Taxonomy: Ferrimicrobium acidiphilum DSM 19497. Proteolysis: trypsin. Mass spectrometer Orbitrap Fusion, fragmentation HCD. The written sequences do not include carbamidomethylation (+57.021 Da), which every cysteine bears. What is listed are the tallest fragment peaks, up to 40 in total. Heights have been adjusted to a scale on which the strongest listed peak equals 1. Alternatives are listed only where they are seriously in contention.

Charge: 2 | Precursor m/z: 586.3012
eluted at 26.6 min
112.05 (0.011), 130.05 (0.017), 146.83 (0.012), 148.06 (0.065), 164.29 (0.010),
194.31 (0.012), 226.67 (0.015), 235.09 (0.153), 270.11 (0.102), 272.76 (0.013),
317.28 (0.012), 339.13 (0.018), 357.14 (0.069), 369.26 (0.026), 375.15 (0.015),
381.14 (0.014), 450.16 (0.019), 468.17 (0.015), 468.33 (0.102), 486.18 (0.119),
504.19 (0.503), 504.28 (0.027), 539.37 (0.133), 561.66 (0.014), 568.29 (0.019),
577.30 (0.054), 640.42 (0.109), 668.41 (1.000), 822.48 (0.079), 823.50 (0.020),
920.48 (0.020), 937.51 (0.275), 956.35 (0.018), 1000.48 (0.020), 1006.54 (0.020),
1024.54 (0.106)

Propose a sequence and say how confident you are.
RVLVAEPGDSE
Reliability: high, 99%
Next best: none

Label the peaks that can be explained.
y1+	148.06
y2+	235.09
y5+	504.19
b3+	369.26
b4+	468.33
b5+	539.37
b6+	668.41
b8+	822.48
b9+	937.51
b10+	1024.54
y1-H2O+	130.05
y5-H2O+	486.18
b9-NH3+	920.48
b10-H2O+	1006.54
a6+	640.42
parent-H2O++	577.30
int. PGD	270.11
int. PGDS	357.14

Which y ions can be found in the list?
y1, y2 and y5.

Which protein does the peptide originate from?
DNA-directed RNA polymerase subunit beta' (rpoC, A0A0D8FX28), residues 1145 to 1155.

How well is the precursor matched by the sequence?
That is an error of -0.2 ppm, since the calculated m/z is 586.3013.

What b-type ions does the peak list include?
b3, b4, b5, b6, b8, b9 and b10.